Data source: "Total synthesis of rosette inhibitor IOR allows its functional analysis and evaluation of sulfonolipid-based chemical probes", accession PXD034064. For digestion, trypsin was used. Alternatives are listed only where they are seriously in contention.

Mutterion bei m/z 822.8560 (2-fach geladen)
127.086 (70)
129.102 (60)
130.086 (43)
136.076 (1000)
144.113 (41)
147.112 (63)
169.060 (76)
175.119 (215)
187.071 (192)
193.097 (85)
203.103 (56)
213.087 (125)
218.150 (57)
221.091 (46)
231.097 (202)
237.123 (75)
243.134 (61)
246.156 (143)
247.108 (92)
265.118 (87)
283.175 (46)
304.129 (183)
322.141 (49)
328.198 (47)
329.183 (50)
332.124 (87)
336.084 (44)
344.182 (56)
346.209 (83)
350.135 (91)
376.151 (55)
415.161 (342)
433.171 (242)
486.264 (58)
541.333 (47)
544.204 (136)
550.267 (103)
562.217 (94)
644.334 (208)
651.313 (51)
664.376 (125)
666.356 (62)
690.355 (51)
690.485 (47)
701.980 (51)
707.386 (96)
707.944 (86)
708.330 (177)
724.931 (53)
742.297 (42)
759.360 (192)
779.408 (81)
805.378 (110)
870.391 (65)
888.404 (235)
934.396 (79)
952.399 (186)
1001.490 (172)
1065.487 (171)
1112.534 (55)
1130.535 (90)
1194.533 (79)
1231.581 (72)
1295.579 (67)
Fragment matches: 147.11 [y1], 218.15 [y2], 346.21 [y3], 550.27 [y5], 651.31 [y6], 708.33 [y7], 952.40 [y9], 1065.49 [y10], 1194.53 [y11], 1295.58 [y12], 187.07 [b2], 350.14 [b3], 129.10 [y1-H2O], 130.09 [y1-NH3], 328.20 [y3-H2O], 329.18 [y3-NH3], 486.26 [y5-CH4SO], 644.33 [y7-CH4SO], 759.36 [y8-CH4SO], 888.40 [y9-CH4SO], 934.40 [y9-H2O], 1001.49 [y10-CH4SO], 1130.54 [y11-CH4SO], 1231.58 [y12-CH4SO], 169.06 [b2-H2O], 332.12 [b3-H2O], 433.17 [b4-H2O], 562.22 [b5-H2O], 322.14 [a3], 193.10 [int(GY-CO)], 203.10 [int(TE-CO)], 213.09 [int(TE-H2O)], 221.09 [int(GY)], 231.10 [int(TE)], 237.12 [int(YT-CO)], 243.13 [int(EL)], 247.11 [int(YT-H2O)], 265.12 [int(YT)], 344.18 [int(TEL)], 136.08 [Imm-Y]
Possible identities:
1) EGYTELEDGTGM[Oxidation]QAK, probability 99%
Modifications: oxidation on M12
Monoisotopic mass: 1643.6985 Da
Mass error: -0.6 ppm
Explained intensity: 69%
Cleavages seen: 11 of 14
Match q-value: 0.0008